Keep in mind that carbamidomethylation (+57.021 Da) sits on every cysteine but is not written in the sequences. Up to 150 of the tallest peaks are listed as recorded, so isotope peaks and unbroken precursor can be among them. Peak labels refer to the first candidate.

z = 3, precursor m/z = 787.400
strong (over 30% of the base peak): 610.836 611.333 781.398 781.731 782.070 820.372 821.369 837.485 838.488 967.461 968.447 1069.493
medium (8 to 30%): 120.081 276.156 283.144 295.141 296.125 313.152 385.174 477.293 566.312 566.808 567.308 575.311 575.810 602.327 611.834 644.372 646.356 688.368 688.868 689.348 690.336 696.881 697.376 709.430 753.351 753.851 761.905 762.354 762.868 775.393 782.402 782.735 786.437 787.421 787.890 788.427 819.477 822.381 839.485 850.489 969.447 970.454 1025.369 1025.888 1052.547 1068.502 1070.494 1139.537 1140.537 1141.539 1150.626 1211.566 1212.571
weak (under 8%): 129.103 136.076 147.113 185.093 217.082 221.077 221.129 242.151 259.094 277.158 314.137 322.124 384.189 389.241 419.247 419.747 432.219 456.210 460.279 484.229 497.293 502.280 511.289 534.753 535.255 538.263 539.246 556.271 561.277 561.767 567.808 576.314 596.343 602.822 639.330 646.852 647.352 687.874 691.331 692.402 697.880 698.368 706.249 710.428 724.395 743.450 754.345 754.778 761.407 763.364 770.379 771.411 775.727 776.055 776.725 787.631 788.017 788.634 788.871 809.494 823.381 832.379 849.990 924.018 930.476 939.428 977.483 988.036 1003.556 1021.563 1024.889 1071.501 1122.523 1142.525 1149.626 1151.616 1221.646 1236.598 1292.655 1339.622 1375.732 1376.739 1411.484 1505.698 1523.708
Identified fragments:
147.113,y1 +K
276.156,y2 +E
389.241,y3 +I
460.279,y4 +A
575.311,y5 +D
690.336,y6 +N[Deamidated]
821.369,y7 +M
968.447,y8 +F
1069.493,y9 +T
1140.537,y10 +A
1211.566,y11 +A
1339.622,y12 +Q
1523.708,y14 +PS
762.354,y14 2+
596.343,b6
709.430,b7 +I
837.485,b8 +Q
1021.563,b10 +PS
1149.626,b11 +Q
129.103,y1-H2O
1122.523,y10-H2O
561.767,y10-H2O 2+
1505.698,y14-H2O
753.351,y14-H2O 2+
692.402,b7-NH3
819.477,b8-H2O
1003.556,b10-H2O
1375.732,b14-NH3
809.494,a8
781.398,precursor-H2O 3+
185.093,int(PS)
242.151,int(IQ)
295.141,int(QPS-H2O)
313.152,int(QPS)
384.189,int(PSQA)
556.271,int(PSQAAT)
120.081,F immonium
277.158,y2 iso1
576.314,y5 iso1
710.428,b7 iso1
753.851,y14-H2O 2+ iso1
781.731,precursor-H2O 3+ iso1
782.070,precursor-H2O 3+ iso2
782.402,precursor-H2O 3+ iso3
838.488,b8 iso1
839.485,b8 iso2
969.447,y8 iso1
970.454,y8 iso2
1070.494,y9 iso1
1071.501,y9 iso2
1141.539,y10 iso1
1212.571,y11 iso1
1376.739,b14-NH3 iso1
Proposed peptide: LPIGNTIQPSQAATFMN[Deamidated]DAIEK (prob. 0.98)
Modified residues: deamidation on N17; Elemental formula: C103H166N26O35S; Calculated mass: 2359.1730 Da; Backbone bonds with an ion: 15 of 21; Organism: Homo sapiens; Stretches of unproven order: L1-T6, P9-S10

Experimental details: This one is from Homo sapiens. The sample was digested using trypsin. Fragmentation by HCD.